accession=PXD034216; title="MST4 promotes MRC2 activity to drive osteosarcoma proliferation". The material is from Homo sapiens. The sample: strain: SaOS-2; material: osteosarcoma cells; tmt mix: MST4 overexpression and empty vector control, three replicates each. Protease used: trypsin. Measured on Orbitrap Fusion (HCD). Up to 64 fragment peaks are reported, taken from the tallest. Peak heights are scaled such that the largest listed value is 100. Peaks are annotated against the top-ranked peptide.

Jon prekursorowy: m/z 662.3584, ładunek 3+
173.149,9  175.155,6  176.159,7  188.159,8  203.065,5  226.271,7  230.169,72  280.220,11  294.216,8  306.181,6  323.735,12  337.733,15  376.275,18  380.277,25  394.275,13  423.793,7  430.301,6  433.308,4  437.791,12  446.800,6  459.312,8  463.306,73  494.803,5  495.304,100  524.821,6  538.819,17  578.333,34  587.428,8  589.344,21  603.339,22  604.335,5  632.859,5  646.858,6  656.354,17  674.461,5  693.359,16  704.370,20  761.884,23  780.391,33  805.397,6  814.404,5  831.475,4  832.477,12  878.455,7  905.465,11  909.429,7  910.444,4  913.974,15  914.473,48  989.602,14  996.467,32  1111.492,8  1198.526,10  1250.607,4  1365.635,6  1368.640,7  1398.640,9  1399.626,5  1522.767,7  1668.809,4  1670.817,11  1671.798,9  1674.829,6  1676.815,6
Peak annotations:
203.065 internal-SD
230.169 tag ion
294.216 b1++
337.733 b2++
376.275 y1
394.275 b3++
437.791 b4++
463.306 y2
495.304 b5++
538.819 b6++
578.333 y3
587.428 b1
603.339 b7++
646.858 b8++
656.354 p-H2O+++
674.461 b2
693.359 y4
704.370 b9++
761.884 b10++
780.391 y5
805.397 b11++
909.429 y6
989.602 b5
996.467 y7
1111.492 y8
1198.526 y9
1398.640 y11
1522.767 b10
Proposed peptide: [TMT6plex]-K[TMT6plex]SLSDSESDDSK[TMT6plex] (confidence 99%)
Modifications: a TMT 6/10/11-plex tag on the N-terminus, a TMT 6/10/11-plex tag on K1 and a TMT 6/10/11-plex tag on K12
Elemental formula: C74[13C]12H144N17[15N]3O32
Calculated mass: 1984.0569 Da
Precursor error: -1.8 ppm
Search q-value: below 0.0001
Source protein: Chromobox protein homolog 3 (CBX3, Q13185)
Organism: Homo sapiens
Neutral mass: 1984.053 Da
Residues the ladder does not order: none